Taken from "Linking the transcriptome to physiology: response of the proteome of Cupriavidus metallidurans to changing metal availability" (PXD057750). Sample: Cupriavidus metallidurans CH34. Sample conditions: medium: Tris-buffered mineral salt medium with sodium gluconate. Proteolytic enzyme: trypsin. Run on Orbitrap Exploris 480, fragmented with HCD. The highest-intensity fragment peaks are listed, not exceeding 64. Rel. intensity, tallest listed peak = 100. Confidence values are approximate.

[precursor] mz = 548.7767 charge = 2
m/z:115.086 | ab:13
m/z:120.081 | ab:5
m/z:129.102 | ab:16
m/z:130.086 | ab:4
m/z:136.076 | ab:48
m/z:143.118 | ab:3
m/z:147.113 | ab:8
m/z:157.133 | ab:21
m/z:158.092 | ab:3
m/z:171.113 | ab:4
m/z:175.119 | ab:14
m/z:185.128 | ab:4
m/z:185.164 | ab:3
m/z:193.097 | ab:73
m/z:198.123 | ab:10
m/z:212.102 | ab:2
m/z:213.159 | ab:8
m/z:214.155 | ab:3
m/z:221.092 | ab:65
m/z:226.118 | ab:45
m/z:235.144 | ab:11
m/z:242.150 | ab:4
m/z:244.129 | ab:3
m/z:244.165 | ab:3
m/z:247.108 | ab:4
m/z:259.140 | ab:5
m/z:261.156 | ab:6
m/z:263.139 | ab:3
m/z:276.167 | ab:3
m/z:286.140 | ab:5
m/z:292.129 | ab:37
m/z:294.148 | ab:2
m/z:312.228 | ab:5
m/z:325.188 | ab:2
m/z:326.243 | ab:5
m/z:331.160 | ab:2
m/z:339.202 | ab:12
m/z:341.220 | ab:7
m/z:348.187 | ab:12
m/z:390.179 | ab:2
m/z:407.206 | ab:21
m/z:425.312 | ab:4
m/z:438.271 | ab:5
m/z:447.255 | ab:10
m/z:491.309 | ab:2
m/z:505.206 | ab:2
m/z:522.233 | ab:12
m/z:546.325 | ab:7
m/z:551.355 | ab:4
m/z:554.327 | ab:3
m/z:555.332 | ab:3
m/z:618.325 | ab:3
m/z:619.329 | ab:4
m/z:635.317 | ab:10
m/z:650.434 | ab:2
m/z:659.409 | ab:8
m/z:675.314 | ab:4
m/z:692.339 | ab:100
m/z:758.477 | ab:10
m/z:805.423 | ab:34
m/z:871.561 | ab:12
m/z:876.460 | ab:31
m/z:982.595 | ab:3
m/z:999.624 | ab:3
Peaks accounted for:
- 175.119: y1
- 276.167: y2
- 407.206: y3
- 522.233: y4
- 635.317: y5
- 692.339: y6
- 805.423: y7
- 876.460: y8
- 221.092: b2
- 292.129: b3
- 158.092: y1-NH3
- 259.140: y2-NH3
- 390.179: y3-NH3
- 505.206: y4-NH3
- 675.314: y6-NH3
- 193.097: a2
- 143.118: int(IG-CO)
- 157.133: int(AI-CO)
- 171.113: int(IG)
- 185.128: int(AI)
- 242.150: int(AIG)
- 286.140: int(GLD)
- 136.076: immonium Y
ID: GYAIGLDMTR [confident]
Mods: none | Formula: C47H77N13O15S | Share of listed intensity explained: 64% | Protein: Probable 2-keto-4-pentenoate hydratase / 2-oxohepta-3-ene-1,7-dioic acid hydratase (Catechol pathway) oxidoreductase protein (Rmet_0279, Q1LRR1) | Observed mass: 1095.539 Da | Residues whose order the peaks leave open: G1-Y2